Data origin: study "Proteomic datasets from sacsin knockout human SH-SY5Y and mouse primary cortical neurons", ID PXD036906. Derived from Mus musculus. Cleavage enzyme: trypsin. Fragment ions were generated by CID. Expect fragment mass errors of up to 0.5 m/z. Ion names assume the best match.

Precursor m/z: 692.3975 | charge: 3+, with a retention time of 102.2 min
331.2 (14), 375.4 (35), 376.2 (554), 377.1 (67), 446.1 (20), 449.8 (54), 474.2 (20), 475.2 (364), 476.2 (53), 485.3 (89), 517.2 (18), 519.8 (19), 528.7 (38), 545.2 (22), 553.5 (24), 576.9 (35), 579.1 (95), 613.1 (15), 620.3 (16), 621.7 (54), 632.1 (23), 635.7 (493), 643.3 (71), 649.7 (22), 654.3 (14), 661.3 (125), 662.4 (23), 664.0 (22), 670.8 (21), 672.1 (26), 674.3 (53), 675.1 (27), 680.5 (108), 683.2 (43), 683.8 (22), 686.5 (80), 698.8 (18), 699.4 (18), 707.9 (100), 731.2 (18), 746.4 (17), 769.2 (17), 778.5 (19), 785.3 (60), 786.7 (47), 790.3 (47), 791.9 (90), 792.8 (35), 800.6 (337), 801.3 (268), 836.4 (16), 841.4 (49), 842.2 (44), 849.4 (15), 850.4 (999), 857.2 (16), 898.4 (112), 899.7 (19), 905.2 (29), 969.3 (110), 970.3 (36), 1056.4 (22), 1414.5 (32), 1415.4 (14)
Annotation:
376.2,y1 +K(+229.16)
475.2,y2 +V
661.3,y3 +W
790.3,y4 +E
905.2,y5 +D
553.5,y7^2 +SN
672.1,b4
785.3,b5 +L
898.4,b6 +L
969.3,b7 +A
485.3,b7^2
1056.4,b8 +S
528.7,b8^2
1414.5,b11 +NDE
707.9,b11^2
800.6,b12^2 +W
850.4,b13^2 +V
791.9,b12-H2O^2
841.4,b13-H2O^2
686.5,precursor-H2O^3
377.1,y1 isotope
662.4,y3 isotope
970.3,b7 isotope
1415.4,b11 isotope
Likeliest peptide: (+229.16)-VLTELLASNDEWVK(+229.16)
Certainty: 99%
Molecular formula: C89[13C]8H157N19[15N]2O28
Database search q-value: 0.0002
Species: Mus musculus
Neutral mass: 2074.171 Da